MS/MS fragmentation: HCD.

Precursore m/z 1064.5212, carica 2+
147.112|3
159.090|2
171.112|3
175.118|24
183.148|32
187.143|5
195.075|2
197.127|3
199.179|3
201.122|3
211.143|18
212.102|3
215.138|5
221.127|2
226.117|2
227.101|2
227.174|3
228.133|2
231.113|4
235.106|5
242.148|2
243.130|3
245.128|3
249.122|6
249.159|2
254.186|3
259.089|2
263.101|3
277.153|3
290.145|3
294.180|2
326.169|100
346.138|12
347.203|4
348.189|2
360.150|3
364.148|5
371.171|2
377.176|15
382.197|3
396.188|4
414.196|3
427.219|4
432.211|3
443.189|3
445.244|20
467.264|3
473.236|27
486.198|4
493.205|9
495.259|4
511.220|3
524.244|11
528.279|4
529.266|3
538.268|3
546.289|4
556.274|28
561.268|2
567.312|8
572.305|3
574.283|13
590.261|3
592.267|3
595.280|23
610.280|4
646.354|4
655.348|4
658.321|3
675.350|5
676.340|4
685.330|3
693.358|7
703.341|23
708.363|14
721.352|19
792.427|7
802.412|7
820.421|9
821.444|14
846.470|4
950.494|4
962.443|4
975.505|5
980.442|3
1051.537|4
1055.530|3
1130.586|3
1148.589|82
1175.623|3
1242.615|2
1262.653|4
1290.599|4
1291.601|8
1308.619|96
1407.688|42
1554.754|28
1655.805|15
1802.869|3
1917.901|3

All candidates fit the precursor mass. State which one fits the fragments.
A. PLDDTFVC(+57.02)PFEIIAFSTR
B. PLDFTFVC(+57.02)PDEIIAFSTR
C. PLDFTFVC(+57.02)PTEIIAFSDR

Choice C, PLDFTFVC(+57.02)PTEIIAFSDR. The b and y ions that match come to 5 for A, 16 for B and 23 for C.

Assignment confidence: confident
Annotated peaks: 326.169 [b3]; 1308.619 [y11]; 1148.589 [y10]; 1407.688 [y12]; 183.148 [a2]; 556.274 [b5-H2O]; 1554.754 [y13]; 473.236 [b4]; 175.118 [y1]; 703.341 [b6-H2O]; 595.280 [y5]; 445.244 [a4]; 721.352 [b6]; 211.143 [b2]; 1655.805 [y14]; 377.176 [y3]; 821.444 [y7]; 708.363 [y6]; 574.283 [b5]; 346.138 [internal DFT-H2O]; 524.244 [y4]; 820.421 [b7]; 1291.601 [y11-NH3]; 693.358 [a6]; 792.427 [a7]; 802.412 [b7-H2O]; 249.122 [internal FT]; 235.106 [internal FS]; 364.148 [internal DFT]; 546.289 [a5]; 1051.537 [y9]; 231.113 [internal FT-H2O]; 962.443 [b8-H2O]; 1290.599 [y11-H2O]; 396.188 [internal FTF]; 495.259 [internal FTFV]; 950.494 [y8]; 511.220 [internal DFTF]; 263.101 [internal DF]; 290.145 [y2]; 1917.901 [y16]; 1802.869 [y15]; 227.174 [internal II]; 199.179 [internal II-CO]; 1130.586 [y10-H2O]; 360.150 [y3-NH3]; 980.442 [b8]; 221.127 [internal FT-CO]; 348.189 [internal TFV]